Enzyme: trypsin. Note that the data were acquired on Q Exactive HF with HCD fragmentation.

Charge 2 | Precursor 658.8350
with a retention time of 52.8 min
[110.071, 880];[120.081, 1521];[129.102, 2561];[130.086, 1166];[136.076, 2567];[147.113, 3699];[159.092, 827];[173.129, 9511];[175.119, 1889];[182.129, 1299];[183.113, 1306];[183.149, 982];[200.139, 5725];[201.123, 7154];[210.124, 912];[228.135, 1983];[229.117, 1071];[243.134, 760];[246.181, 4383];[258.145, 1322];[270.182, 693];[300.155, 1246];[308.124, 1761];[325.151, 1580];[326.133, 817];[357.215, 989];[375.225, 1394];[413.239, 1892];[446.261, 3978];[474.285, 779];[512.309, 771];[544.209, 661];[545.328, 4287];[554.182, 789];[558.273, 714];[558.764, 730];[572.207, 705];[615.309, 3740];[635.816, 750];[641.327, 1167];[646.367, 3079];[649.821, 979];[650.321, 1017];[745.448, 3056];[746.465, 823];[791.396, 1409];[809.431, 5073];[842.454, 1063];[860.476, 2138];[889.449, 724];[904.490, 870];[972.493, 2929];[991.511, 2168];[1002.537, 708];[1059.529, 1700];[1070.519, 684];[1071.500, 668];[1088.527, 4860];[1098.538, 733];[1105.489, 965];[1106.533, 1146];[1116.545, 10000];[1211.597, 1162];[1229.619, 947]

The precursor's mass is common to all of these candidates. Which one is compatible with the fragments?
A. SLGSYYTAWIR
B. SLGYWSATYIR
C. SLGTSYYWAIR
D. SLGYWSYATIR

A

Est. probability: 99%
Peak annotations:
- 136.08: imm Y
- 159.09: imm W
- 173.13: a2
- 175.12: y1
- 183.11: b2-H2O
- 201.12: b2
- 258.15: b3
- 308.12: internal-GSY
- 474.29: y3
- 646.37: y5
- 649.82: precursor-H2O++
- 650.32: precursor-NH3++
- 809.43: y6
- 972.49: y7
- 1059.53: y8
- 1098.54: y9-H2O
- 1116.55: y9
- 1229.62: y10